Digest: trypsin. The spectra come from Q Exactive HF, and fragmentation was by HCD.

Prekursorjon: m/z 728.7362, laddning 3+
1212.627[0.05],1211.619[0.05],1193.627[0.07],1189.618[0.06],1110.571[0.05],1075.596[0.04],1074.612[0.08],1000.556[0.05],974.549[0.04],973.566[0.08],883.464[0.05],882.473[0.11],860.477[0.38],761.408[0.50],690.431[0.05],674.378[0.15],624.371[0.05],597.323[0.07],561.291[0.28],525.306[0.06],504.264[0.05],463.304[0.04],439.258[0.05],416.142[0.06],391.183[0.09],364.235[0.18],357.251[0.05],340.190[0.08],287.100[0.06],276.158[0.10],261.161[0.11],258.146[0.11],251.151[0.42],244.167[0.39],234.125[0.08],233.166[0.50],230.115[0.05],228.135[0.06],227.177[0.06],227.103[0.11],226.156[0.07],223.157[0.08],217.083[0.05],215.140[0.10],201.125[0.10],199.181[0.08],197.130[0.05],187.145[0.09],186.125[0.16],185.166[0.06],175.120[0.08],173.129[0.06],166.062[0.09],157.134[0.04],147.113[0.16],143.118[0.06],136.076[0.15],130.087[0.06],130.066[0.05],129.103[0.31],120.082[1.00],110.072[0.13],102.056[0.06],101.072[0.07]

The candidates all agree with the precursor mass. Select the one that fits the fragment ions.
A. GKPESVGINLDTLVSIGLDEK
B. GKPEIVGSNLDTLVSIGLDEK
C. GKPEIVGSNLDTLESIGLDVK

The peptide is GKPEIVGSNLDTLVSIGLDEK (B). Matches (b and y ions) = 15 for A, 17 for B and 11 for C.

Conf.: 99%
Fragment assignments: 102.056 -> E immonium; 129.103 -> y1-H2O; 130.066 -> y2-NH3++; 130.087 -> y1-NH3; 147.113 -> y1; 186.125 -> b2; 258.146 -> y2-H2O; 276.158 -> y2; 340.190 -> PEI internal; 391.183 -> y3; 439.258 -> PEIV internal; 504.264 -> y4; 525.306 -> b5; 561.291 -> y5; 597.323 -> b12-H2O++; 624.371 -> b6; 674.378 -> y6; 761.408 -> y7; 860.477 -> y8; 882.473 -> b9; 973.566 -> y9; 1074.612 -> y10; 1110.571 -> b11; 1189.618 -> y11; 1193.627 -> b12-H2O; 1211.619 -> b12; 1212.627 -> b12 iso1